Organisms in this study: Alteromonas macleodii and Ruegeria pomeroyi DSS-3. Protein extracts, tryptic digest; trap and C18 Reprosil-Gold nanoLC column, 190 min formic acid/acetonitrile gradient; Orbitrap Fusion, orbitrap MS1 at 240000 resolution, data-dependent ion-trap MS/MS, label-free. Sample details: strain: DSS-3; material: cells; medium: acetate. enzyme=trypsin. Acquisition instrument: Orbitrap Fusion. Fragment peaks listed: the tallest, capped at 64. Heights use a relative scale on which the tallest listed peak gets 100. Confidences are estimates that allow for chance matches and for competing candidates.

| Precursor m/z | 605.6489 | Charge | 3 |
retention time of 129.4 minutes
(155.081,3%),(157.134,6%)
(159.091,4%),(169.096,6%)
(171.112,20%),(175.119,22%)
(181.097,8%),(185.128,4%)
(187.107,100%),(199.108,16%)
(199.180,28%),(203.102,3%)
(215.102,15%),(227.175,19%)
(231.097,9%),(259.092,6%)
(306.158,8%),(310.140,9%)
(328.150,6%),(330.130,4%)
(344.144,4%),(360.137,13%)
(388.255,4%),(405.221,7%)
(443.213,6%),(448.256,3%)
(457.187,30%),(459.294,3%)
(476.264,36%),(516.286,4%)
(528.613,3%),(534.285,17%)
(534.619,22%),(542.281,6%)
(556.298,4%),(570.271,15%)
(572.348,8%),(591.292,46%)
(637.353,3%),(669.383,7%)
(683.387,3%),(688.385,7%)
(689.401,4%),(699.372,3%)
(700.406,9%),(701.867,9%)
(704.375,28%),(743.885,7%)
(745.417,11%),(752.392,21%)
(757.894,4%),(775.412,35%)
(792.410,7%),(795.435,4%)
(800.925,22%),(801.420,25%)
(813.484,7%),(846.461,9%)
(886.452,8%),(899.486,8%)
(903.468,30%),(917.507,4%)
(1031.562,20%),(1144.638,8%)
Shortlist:
1. DVPTEEIKQAIDAVMR, almost certain, 99%
Mods: none
Chemical formula: C77H131N21O27S
Bonds covered: 14 of 15
Taxon: Ruegeria pomeroyi
Ions assigned:
- 157.134: AI-28 internal
- 171.112: AV internal
- 175.119: y1
- 181.097: PT-18 internal
- 185.128: AI internal
- 187.107: a2
- 199.108: PT internal
- 203.102: TE-28 internal
- 215.102: b2
- 231.097: TE internal
- 259.092: EE internal
- 306.158: y2
- 310.140: PTE-18 internal
- 328.150: PTE internal
- 360.137: TEE internal
- 405.221: y3
- 476.264: y4
- 516.286: y9^2
- 534.285: y14^3
- 534.619: y14^3+i
- 570.271: PTEEI internal
- 591.292: y5
- 637.353: y11^2
- 701.867: y12^2
- 704.375: y6
- 743.885: y13-17^2
- 752.392: y13^2
- 775.412: y7
- 792.410: y14-17^2
- 800.925: y14^2
- 801.420: y14^2+i
- 886.452: y8-17
- 903.468: y8
- 1031.562: y9
- 1144.638: y10